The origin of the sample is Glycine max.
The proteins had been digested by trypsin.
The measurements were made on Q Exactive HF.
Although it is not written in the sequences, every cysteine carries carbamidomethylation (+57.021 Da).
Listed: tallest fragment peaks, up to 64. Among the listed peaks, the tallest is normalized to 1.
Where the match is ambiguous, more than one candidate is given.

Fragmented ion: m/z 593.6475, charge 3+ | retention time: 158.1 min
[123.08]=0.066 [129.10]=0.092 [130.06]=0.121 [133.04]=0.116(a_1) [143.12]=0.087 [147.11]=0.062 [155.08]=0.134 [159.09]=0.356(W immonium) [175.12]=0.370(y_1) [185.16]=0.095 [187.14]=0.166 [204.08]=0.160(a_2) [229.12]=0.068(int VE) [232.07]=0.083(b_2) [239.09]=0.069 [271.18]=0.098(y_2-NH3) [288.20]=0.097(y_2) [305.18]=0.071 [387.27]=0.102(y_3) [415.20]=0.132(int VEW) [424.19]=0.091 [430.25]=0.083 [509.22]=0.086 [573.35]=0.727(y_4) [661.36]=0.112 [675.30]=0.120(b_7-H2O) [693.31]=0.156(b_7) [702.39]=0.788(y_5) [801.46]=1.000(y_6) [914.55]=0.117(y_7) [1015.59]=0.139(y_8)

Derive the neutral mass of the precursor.
The value is 1777.921 Da, the product of (m/z − 1.00728) and 3.

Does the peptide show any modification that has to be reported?
No modification to report.

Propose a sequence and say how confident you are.
CATGFGVATLVEWVLR
Reliability: 0.99